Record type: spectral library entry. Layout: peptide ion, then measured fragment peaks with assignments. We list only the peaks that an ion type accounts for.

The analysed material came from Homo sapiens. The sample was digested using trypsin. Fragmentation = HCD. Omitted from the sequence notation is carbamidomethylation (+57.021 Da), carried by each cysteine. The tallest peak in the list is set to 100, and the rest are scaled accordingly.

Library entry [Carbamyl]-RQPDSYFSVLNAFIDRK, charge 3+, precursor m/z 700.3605
    228.133 (11.04) = int(LN)
    303.212 (20.25) = y2+
    418.242 (10.83) = y3+
    432.237 (9.49) = y7++
    488.778 (14.44) = y8++
    503.722 (28.78) = b8-H2O++
    512.727 (12.84) = b8++
    531.326 (18.77) = y4+
    540.247 (12.07) = b4+
    553.258 (13.73) = b9-H2O++
    609.271 (9.03) = b5-H2O+
    627.282 (30.98) = b5+
    678.392 (42.60) = y5+
    694.686 (8.42) = precursor-NH3+++
    711.343 (12.96) = b12++
    749.428 (38.09) = y6+
    790.345 (75.29) = b6+
    846.448 (23.22) = y7-NH3+
    863.470 (100.00) = y7+
    937.419 (24.34) = b7+
    959.538 (11.71) = y8-NH3+
    976.554 (62.89) = y8+
    1006.436 (53.96) = b8-H2O+
    1024.446 (40.84) = b8+
    1075.611 (13.21) = y9+
    1095.525 (18.02) = a9+
    1123.517 (50.59) = b9+
    1162.651 (21.35) = y10+
Chance of being right: 99%

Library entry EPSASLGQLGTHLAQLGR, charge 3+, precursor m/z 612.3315
    101.072 (14.83) = Imm-Q
    102.055 (16.66) = a1+
    110.072 (29.28) = Imm-H
    175.120 (28.76) = y1+
    199.108 (15.14) = a2+
    209.093 (36.00) = b2-H2O+
    240.135 (15.03) = int(SLG-H2O)
    258.145 (35.75) = int(SLG)
    296.124 (38.04) = b3-H2O+
    367.161 (14.47) = b4-H2O+
    397.736 (13.79) = y7++
    454.194 (14.18) = b5-H2O+
    476.771 (19.51) = y9++
    533.312 (26.77) = y10++
    544.321 (39.73) = y5+
    588.830 (14.71) = y11-NH3++
    617.340 (14.16) = y12-NH3++
    625.853 (100.00) = y12++
    657.405 (33.54) = y6+
    682.395 (48.87) = y13++
    725.911 (56.76) = y14++
    794.468 (25.46) = y7+
    804.949 (17.60) = y16++
    952.534 (54.42) = y9+
    1065.620 (23.10) = y10+
Chance of being right: 99%